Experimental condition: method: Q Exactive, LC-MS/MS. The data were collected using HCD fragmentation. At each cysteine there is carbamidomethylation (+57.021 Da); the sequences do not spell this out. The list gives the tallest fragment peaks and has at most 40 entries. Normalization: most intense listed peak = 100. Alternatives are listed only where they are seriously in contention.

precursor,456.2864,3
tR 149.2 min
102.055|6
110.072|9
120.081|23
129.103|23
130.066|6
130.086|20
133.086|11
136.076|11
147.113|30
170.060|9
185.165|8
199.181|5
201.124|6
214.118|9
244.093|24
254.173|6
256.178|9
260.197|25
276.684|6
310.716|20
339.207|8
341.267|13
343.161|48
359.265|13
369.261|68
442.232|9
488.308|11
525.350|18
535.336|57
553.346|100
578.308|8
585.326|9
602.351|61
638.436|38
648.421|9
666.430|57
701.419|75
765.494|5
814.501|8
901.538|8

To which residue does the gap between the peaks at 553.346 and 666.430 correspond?
The match is leucine or isoleucine (L/I): gap 113.084, residue mass 113.084.

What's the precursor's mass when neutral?
1365.837 Da, calculated as (m/z − 1.00728) × 3.

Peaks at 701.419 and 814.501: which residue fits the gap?
Gap 113.082: leucine or isoleucine (L/I), residue mass 113.084.

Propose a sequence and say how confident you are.
RVLPSIVNEVLK
ID confidence: 99%

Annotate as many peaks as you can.
147.11 is y1; 260.20 is y2; 359.27 is y3; 488.31 is y4; 602.35 is y5; 701.42 is y6; 814.50 is y7; 901.54 is y8; 256.18 is b2; 369.26 is b3; 553.35 is b5; 666.43 is b6; 765.49 is b7; 129.10 is y1-H2O; 130.09 is y1-NH3; 585.33 is y5-NH3; 120.08 is b2-NH3²⁺; 535.34 is b5-H2O; 648.42 is b6-H2O; 341.27 is a3; 525.35 is a5; 638.44 is a6; 201.12 is int. SI; 214.12 is int. VN; 244.09 is int. NE; 343.16 is int. VNE; 442.23 is int. VNEV; 102.06 is imm(E)

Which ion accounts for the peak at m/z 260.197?
m/z: 260.197 | Ion: y2 | Description: the last 2 residues (LK), charge 1+

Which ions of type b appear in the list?
b2, b3, b5, b6 and b7.

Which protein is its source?
Prohibitin-2 (PHB2, Q99623), residues 131 to 142.